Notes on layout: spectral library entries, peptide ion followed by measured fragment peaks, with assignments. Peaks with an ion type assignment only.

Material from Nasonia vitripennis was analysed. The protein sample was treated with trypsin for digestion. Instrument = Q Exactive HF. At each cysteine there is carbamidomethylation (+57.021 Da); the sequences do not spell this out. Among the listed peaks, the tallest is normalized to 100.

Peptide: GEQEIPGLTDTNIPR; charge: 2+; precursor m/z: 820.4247
  175.118;6 <y1>
  187.071;10 <b2>
  240.098;4 <int. EQ-H2O>
  258.108;15 <int. EQ>
  272.171;5 <y2>
  315.129;13 <b3>
  371.194;6 <int. QEI>
  416.176;4 <a4>
  426.160;4 <b4-H2O>
  427.143;4 <b4-NH3>
  444.171;25 <b4>
  529.260;6 <a5>
  539.243;4 <b5-H2O>
  542.292;3 <y10(2+)>
  557.254;7 <b5>
  600.349;8 <y5>
  816.417;6 <y7>
  986.517;3 <y9>
  1083.578;100 <y10>
P(correct): 0.90

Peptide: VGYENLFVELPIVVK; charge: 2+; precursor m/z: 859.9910
  120.081;35 <imm F>
  129.102;29 <a2>
  130.086;11 <y1-NH3>
  136.075;80 <imm Y>
  147.112;16 <y1>
  228.134;11 <int. NL>
  244.092;13 <int. EN>
  246.180;15 <y2>
  293.111;12 <int. YE>
  310.212;17 <int. PIV>
  320.159;14 <b3>
  345.249;16 <y3>
  357.175;12 <int. ENL>
  407.155;11 <int. YEN>
  546.215;22 <b5-NH3>
  555.385;73 <y5>
  659.302;16 <b6-NH3>
  668.466;25 <y6>
  676.326;13 <b6>
  797.511;38 <y7>
  896.581;63 <y8>
  1043.647;100 <y9>
  1156.736;23 <y10>
  1261.644;11 <b11>
  1270.779;26 <y11>
P(correct): 0.99